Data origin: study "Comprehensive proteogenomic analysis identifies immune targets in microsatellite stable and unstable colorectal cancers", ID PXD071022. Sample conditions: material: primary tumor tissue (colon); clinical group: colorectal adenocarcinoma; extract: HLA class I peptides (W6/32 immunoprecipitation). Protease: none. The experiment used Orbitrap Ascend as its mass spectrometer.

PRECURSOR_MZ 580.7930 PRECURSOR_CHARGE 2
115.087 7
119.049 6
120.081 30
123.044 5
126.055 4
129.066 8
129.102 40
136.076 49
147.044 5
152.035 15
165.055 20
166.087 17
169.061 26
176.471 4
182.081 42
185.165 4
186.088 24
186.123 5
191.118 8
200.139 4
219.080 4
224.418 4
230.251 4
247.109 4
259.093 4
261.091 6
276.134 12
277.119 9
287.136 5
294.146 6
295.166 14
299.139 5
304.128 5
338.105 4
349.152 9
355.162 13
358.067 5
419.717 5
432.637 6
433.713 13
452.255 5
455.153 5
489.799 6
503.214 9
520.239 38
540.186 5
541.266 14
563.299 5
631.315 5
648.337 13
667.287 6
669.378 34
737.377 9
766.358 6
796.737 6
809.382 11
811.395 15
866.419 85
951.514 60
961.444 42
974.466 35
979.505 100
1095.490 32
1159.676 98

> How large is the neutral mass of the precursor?
It is 1159.571 Da, since (m/z − 1.00728) × 2 gives that value.

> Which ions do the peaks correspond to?
y1: 182.081
y2: 295.166
y7: 961.444
b2: 200.139
b6: 737.377
b7: 866.419
b7^2: 433.713
b8: 979.505
a8: 951.514
immonium Y: 136.076

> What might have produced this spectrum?
AKSRYMELY [98%]
Another precursor seems to contribute: GQYYKPEQF [z=2] - y1 166.087, b2 186.088, y2 294.146, b3 349.152, y4 520.239, y5 648.337, y6 811.395, y7 974.466